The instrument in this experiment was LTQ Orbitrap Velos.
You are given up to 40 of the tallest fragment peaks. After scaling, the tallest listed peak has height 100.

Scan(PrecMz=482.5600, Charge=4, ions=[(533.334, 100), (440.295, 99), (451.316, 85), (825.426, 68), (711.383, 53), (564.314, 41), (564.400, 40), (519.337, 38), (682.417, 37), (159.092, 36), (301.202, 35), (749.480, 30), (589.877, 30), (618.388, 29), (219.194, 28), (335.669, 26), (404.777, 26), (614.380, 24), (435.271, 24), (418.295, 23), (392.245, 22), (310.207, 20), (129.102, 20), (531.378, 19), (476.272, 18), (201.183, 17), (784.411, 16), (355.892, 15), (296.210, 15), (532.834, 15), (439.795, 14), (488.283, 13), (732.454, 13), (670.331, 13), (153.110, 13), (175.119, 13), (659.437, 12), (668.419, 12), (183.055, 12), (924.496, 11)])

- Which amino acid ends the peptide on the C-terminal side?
  Lysine (K).

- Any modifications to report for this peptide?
  Reportable modification: yes; an iTRAQ 8-plex tag on the N-terminus, an iTRAQ 8-plex tag on K2 and an iTRAQ 8-plex tag on K9.

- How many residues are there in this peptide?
  Residues: 9.

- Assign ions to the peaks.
  451.32 y1, 564.40 y2, 749.48 y4, 404.78 b2^2+, 440.30 b3^2+, 533.33 b4^2+, 589.88 b5^2+, 618.39 b6^2+, 682.42 b7^2+, 732.45 y4-NH3, 159.09 imm. W

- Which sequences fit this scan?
  (itraq8)-AK(itraq8)AWIGQLK(itraq8)
Estimated confidence: secure, 99%

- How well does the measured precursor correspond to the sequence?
  That is an error of -3.8 ppm, since the calculated m/z is 482.5618.